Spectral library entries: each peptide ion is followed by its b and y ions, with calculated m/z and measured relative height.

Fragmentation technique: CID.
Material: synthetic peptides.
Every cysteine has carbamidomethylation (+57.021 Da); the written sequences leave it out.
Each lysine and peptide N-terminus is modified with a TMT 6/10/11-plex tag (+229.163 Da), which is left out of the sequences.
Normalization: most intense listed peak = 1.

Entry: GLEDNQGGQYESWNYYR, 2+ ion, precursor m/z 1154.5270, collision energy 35
400.276(0.05) = b2+
501.246(0.05) = y3+
529.318(0.19) = b3+
615.289(0.06) = y4+
644.345(0.87) = b4+
758.388(0.15) = b5+
775.837(0.06) = y12++
801.368(0.09) = y5+
886.447(0.17) = b6+
888.400(0.43) = y6+
943.468(0.07) = b7+
954.893(0.02) = y15++
1000.490(0.11) = b8+
1017.442(0.15) = y7+
1128.548(0.18) = b9+
1180.506(0.10) = y8+
1291.612(0.19) = b10+
1308.564(0.02) = y9+
1365.586(0.09) = y10+
1420.654(0.30) = b11+
1422.607(0.30) = y11+
1507.686(0.10) = b12+
1550.666(0.08) = y12+
1664.709(1.00) = y13+
1693.766(0.06) = b13+
1779.736(0.14) = y14+
1807.808(0.05) = b14+
1908.778(0.06) = y15+
1970.872(0.03) = b15+

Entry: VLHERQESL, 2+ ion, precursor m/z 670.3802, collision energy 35
329.239(0.33) = b1+
354.716(0.02) = b4++
432.766(0.23) = b5++
442.323(0.31) = b2+
449.723(0.02) = y7++
476.235(0.06) = y4+
496.796(0.17) = b6++
506.265(0.04) = y8++
561.317(1.00) = b7++
579.382(0.27) = b3+
604.833(0.23) = b8++
632.336(0.42) = y5+
708.424(0.33) = b4+
761.379(0.15) = y6+
864.525(0.08) = b5+
898.438(0.40) = y7+
1011.522(0.50) = y8+

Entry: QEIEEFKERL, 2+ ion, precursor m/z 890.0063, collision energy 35
288.203(0.08) = y2+
358.229(0.18) = b1+
417.246(0.02) = y3+
461.290(0.02) = y5++
487.271(0.46) = b2+
525.811(0.05) = y6++
590.332(0.05) = y7++
600.355(0.19) = b3+
646.874(0.13) = y8++
681.887(0.08) = b7++
711.396(0.05) = y9++
729.398(0.42) = b4+
746.408(0.15) = b8++
774.503(0.12) = y4+
824.459(1.00) = b9++
858.441(0.44) = b5+
921.572(0.42) = y5+
1005.509(0.07) = b6+
1050.615(0.38) = y6+
1179.657(0.27) = y7+
1292.741(0.32) = y8+
1362.767(0.05) = b7+
1421.784(0.21) = y9+
1491.810(0.18) = b8+

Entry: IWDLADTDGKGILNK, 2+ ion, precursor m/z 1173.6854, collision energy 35
343.254(0.03) = b1+
376.276(0.05) = y1+
490.319(0.07) = y2+
529.334(0.06) = b2+
594.397(0.24) = y7++
603.403(0.08) = y3+
644.361(0.43) = b3+
702.435(0.15) = y9++
716.487(0.02) = y4+
757.445(0.12) = b4+
759.948(0.02) = y10++
773.508(0.12) = y5+
787.435(0.01) = b10++
795.467(0.02) = y11++
815.946(0.02) = b11++
828.482(0.12) = b5+
852.009(0.31) = y12++
872.488(0.03) = b12++
909.522(0.03) = y13++
929.030(0.02) = b13++
943.509(0.56) = b6+
986.051(0.06) = b14++
1002.562(0.14) = y14++
1044.556(0.05) = b7+
1130.766(0.04) = y6+
1159.583(0.50) = b8+
1187.788(1.00) = y7+
1216.605(0.02) = b9+
1302.815(0.06) = y8+
1403.862(0.44) = y9+
1518.889(0.10) = y10+
1573.863(0.09) = b10+
1589.926(0.09) = y11+
1630.884(0.02) = b11+
1703.010(0.21) = y12+
1743.968(0.06) = b12+
1818.037(0.05) = y13+
1857.052(0.06) = b13+
1971.095(0.03) = b14+

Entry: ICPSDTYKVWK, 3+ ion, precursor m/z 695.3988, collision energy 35
343.254(0.14) = b1+
376.276(0.11) = y1+
503.285(0.17) = b2+
509.844(0.08) = y4++
562.355(0.25) = y2+
591.376(0.08) = y5++
641.900(1.00) = y6++
661.423(0.14) = y3+
699.413(0.02) = y7++
712.386(0.26) = b8++
742.929(0.02) = y8++
761.921(0.26) = b9++
791.456(0.29) = y9++
802.397(0.56) = b5+
854.960(0.12) = b10++
871.471(0.37) = y10++
903.444(0.02) = b6+
1018.681(0.02) = y4+
1066.508(0.02) = b7+
1181.745(0.01) = y5+
1282.792(0.01) = y6+
1581.904(0.02) = y9+

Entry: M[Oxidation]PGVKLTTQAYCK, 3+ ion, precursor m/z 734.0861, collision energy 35
377.206(0.08) = b1+
536.306(0.08) = y2+
699.370(0.08) = y3+
751.444(0.08) = b10++
770.407(0.17) = y4+
912.526(1.00) = y12++
999.513(0.08) = y6+

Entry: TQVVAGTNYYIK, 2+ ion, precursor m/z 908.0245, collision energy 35
331.218(0.15) = b1+
376.276(0.60) = y1+
459.276(0.45) = b2+
489.360(0.27) = y2+
558.345(0.78) = b3+
629.356(0.09) = y9++
652.423(0.32) = y3+
657.413(0.89) = b4+
678.890(0.03) = y10++
728.450(0.65) = b5+
785.472(0.20) = b6+
815.486(0.20) = y4+
886.520(0.30) = b7+
929.529(0.24) = y5+
1000.562(0.17) = b8+
1030.577(0.17) = y6+
1087.599(0.78) = y7+
1158.636(1.00) = y8+
1163.626(0.23) = b9+
1257.704(0.67) = y9+
1326.689(0.34) = b10+
1356.772(0.21) = y10+
1439.773(0.42) = b11+
1484.831(0.17) = y11+

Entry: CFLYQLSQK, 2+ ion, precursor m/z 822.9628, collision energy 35
376.276(0.50) = y1+
390.201(0.45) = b1+
504.334(0.13) = y2+
537.269(0.59) = b2+
591.366(0.95) = y3+
650.353(1.00) = b3+
704.450(0.62) = y4+
813.417(0.36) = b4+
832.509(0.31) = y5+
941.475(0.78) = b5+
995.572(0.95) = y6+
1054.559(0.57) = b6+
1108.656(0.43) = y7+
1141.591(0.25) = b7+
1255.725(0.46) = y8+
1269.650(0.17) = b8+

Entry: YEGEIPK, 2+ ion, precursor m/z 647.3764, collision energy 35
376.276(0.14) = y1+
393.234(0.16) = b1+
473.328(1.00) = y2+
522.276(0.30) = b2+
579.298(0.06) = b3+
586.413(0.18) = y3+
708.340(0.65) = b4+
715.455(0.03) = y4+
772.477(0.29) = y5+
821.424(0.57) = b5+
901.519(0.17) = y6+
918.477(0.01) = b6+